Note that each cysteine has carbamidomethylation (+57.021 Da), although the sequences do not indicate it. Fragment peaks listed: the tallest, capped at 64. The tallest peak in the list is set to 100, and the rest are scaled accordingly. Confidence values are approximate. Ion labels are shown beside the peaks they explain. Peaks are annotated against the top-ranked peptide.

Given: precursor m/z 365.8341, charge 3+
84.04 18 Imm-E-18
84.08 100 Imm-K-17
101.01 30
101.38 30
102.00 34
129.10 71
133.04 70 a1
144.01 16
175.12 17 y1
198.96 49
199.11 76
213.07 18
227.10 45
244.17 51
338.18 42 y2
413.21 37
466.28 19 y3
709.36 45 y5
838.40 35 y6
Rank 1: CPEQDKYR
Chance of being right: 99%
Modified residues: only the fixed ones; Formula: C45H70N14O16S; Matched intensity: 43%; Bonds covered: 5 of 7; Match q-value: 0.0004; Protein: Myeloperoxidase (MPO, P05164); Position in protein: 167-174; Neutral mass: 1094.480 Da; Specificity: one end was not made by the enzyme; Order not shown by the fragments: C1-P2, Q4-D5

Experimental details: The biological material was derived from Homo sapiens. Experimental condition: material: neutrophil extracellular trap proteins (nuclease-released); treatment: A23187 (calcium ionophore); dose: 3.8 µM; time: 4 h stimulation; medium: RPMI 1640 with 2% human AB serum. Proteins were proteolysed with trypsin. Note that the instrument was Q Exactive.